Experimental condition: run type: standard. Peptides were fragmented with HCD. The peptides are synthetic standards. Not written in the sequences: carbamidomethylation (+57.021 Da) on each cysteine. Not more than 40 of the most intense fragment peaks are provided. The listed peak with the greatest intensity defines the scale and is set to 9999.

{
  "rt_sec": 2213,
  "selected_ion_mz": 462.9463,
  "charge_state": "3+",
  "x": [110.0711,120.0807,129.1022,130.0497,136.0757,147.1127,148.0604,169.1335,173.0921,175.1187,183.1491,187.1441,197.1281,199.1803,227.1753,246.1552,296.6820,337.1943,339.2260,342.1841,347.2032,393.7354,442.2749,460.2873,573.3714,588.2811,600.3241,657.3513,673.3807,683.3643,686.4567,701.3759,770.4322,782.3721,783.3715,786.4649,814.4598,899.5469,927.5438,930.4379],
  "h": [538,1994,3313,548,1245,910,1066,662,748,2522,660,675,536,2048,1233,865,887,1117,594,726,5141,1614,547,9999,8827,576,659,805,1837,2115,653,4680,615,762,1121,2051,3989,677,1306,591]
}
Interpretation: LLRGCTLLLTAR
Match probability: 0.99
Mods: only the fixed ones | Calculated monoisotopic mass: 1385.8177 Da | Precursor mass error: -0.4 ppm | Intensity explained: 71% | Measured neutral mass: 1385.817 Da | Residues whose order the peaks leave open: R3-C5
Interpreted peaks: 460.29 -> y4; 573.37 -> y5; 347.20 -> y3; 701.38 -> b6; 814.46 -> b7; 175.12 -> y1; 683.36 -> b6-H2O; 786.46 -> a7; 199.18 -> a2; 673.38 -> a6; 927.54 -> b8; 227.18 -> b2; 246.16 -> y2; 173.09 -> int TA; 342.18 -> b6-H2O²⁺; 899.55 -> a8; 600.32 -> b5; 686.46 -> y6; 442.27 -> y4-H2O